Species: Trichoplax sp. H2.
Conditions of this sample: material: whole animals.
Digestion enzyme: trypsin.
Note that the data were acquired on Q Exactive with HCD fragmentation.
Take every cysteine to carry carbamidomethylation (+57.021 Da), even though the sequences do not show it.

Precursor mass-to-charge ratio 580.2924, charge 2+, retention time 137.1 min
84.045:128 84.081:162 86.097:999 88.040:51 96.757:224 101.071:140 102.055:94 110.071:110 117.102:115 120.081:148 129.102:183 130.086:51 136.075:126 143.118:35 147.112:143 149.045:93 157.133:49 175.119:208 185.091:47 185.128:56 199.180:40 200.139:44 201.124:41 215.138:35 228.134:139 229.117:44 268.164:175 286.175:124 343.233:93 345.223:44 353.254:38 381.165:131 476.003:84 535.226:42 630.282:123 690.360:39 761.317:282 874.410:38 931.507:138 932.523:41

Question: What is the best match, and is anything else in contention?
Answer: IATLPEMNDR - 0.99

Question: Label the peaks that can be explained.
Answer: immonium E-H2O at 84.045, immonium L/I at 86.097, immonium D at 88.040, immonium E at 102.055, a2 at 157.133, y1 at 175.119, b2 at 185.128, TL internal at 215.138, b3-H2O at 268.164, b3 at 286.175, y6²⁺ at 381.165, y4 at 535.226, y6 at 761.317, y7 at 874.410